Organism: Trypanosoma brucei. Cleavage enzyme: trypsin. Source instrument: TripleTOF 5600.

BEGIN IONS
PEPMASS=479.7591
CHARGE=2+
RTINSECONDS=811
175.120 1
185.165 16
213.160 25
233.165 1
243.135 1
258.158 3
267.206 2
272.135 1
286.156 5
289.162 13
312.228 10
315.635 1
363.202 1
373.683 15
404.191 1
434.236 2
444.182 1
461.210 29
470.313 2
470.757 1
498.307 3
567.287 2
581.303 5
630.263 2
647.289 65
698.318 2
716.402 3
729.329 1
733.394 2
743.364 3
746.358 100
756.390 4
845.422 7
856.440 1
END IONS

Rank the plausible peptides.
1. LVVWGDNR, 99%

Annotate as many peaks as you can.
m/z 175.120: y1+
m/z 185.165: a2+
m/z 213.160: b2+
m/z 258.158: internal VW-CO
m/z 272.135: y2-NH3+
m/z 286.156: internal VW
m/z 289.162: y2+
m/z 312.228: b3+
m/z 315.635: y5-NH3++
m/z 373.683: y6++
m/z 404.191: y3+
m/z 444.182: y4-NH3+
m/z 461.210: y4+
m/z 470.313: a4+
m/z 470.757: p-H2O++
m/z 498.307: b4+
m/z 630.263: y5-NH3+
m/z 647.289: y5+
m/z 729.329: y6-NH3+
m/z 746.358: y6+
m/z 845.422: y7+

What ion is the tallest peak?
The peak at m/z 746.358 is y6+: the last 6 residues (VWGDNR), charge 1+.

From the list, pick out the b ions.
b2, b3 and b4.

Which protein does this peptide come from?
3-methylcrotonyl-CoA carboxylase, putative (Tb08.10K10.840, Q57YQ4), residues 410 to 417.